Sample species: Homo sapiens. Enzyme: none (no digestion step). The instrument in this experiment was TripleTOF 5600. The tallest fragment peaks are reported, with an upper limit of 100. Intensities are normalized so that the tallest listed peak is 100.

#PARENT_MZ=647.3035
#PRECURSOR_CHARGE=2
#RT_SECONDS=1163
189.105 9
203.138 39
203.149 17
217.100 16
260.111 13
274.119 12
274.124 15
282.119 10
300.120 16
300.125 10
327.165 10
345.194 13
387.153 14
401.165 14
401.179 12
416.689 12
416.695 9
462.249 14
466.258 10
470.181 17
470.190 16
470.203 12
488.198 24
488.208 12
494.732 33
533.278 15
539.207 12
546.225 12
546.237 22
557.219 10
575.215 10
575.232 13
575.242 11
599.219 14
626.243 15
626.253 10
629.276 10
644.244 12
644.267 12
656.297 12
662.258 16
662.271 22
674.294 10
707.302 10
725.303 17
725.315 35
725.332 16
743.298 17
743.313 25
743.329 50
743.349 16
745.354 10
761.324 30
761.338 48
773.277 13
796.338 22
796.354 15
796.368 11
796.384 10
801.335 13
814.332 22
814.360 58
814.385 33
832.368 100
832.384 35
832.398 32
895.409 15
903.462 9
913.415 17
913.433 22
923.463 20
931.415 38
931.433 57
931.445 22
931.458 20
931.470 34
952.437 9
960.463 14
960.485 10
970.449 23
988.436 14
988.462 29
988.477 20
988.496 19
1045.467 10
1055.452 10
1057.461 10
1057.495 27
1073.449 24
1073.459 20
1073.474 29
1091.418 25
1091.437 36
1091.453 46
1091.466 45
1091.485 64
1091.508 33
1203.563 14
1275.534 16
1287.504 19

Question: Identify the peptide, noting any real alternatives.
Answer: SPSDTSSVAVGCLA 0.99

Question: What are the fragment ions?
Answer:
y2	203.138
y6	533.278
b4	387.153
b5	488.198
b6	575.232
b7	662.258
b8	761.338
b9	832.368
b10	931.433
b11	988.462
b12	1091.466
y12-H2O	1091.508
b5-H2O	470.190
b6-H2O	557.219
b7-H2O	644.244
b8-H2O	743.313
b9-H2O	814.360
b10-H2O	913.433
b11-H2O	970.449
b12-H2O	1073.459
a11	960.463
int(GCL)	274.124
int(PSD)	300.120
int(PSDT)	401.165

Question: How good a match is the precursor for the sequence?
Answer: Theoretical m/z = 647.3032, thus error = +0.5 ppm.